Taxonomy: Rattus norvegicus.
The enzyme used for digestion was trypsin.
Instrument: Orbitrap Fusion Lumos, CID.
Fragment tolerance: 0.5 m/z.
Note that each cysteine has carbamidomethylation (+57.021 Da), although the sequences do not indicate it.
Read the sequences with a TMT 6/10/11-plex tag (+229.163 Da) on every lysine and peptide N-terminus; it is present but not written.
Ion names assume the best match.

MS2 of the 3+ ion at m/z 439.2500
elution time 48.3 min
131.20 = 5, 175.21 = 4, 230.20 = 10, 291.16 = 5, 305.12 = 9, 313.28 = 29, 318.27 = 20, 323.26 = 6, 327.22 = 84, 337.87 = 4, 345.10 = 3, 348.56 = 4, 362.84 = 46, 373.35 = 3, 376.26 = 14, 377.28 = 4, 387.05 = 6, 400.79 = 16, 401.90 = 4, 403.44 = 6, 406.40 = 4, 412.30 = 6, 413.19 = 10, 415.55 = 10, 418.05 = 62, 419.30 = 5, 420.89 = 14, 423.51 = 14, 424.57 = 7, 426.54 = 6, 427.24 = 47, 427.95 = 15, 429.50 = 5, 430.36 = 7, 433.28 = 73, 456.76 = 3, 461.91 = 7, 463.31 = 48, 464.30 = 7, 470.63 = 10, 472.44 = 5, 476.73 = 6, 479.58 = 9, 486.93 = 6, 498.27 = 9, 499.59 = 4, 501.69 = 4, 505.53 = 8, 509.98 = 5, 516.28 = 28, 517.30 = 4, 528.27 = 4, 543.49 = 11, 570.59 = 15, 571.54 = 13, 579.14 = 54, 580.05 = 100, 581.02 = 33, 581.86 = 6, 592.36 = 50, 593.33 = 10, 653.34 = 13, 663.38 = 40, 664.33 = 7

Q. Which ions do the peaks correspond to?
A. b4-H2O^2 318.27; b4^2 327.22; b5^2 362.84; y1 376.26; y1+i 377.28; y5^2 400.79; b6^2 427.24; precursor-H2O^3 433.28; y2 463.31; y2+i 464.30; b7^2 470.63; y7^2 486.93; b3-H2O 498.27; b3 516.28; b3+i 517.30; y3 592.36; y3+i 593.33; b4 653.34; y4 663.38; y4+i 664.33

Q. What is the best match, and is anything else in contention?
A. NATHAESK - 99%

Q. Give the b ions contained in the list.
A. b3, b4, b5, b6 and b7.

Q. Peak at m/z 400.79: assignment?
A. m/z 400.79, ion y5^2, the last 5 residues (HAESK), charge 2+.

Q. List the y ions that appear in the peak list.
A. y1, y2, y3, y4, y5 and y7.

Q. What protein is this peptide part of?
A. 14-3-3 protein beta/alpha (Ywhab, P35213), residues 110 to 117.